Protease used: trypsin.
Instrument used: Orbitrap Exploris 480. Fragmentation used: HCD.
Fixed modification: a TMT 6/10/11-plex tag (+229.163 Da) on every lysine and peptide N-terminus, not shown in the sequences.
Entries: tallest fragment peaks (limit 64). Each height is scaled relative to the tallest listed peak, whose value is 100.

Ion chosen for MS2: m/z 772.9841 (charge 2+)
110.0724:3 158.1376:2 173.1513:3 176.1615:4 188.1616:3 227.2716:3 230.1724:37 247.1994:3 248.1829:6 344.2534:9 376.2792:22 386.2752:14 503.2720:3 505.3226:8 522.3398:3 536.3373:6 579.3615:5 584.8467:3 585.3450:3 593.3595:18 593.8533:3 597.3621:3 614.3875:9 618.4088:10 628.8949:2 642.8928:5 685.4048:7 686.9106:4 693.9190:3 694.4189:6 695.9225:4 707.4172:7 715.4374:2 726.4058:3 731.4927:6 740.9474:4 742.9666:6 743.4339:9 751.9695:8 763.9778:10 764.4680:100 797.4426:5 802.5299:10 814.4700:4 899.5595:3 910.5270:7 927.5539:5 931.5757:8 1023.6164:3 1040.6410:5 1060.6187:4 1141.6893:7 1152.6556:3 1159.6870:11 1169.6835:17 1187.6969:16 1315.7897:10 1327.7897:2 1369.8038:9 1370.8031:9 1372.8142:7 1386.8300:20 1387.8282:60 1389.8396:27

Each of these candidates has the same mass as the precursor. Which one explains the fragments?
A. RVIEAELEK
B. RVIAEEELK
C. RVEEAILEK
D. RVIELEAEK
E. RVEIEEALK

Choice C, RVEEAILEK.

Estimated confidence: confident, 99%
Marked peaks:
- parent-17^2, 764.4680
- intact tag, 230.1724
- y1, 376.2792
- b8, 1169.6835
- b1, 386.2752
- y8, 1159.6870
- parent-18^2, 763.9778
- y5, 802.5299
- y3, 618.4088
- b4, 743.4339
- b3, 614.3875
- y6, 931.5757
- y2, 505.3226
- a8, 1141.6893
- b6-17, 910.5270
- y4, 731.4927
- b5-17, 797.4426
- b6, 927.5539
- b7, 1040.6410
- y7, 1060.6187
- b5, 814.4700
- a6, 899.5595
- b4-17, 726.4058
- b8^2, 585.3450
- b7-17, 1023.6164
- b3-17, 597.3621
- b8-17, 1152.6556
- a4, 715.4374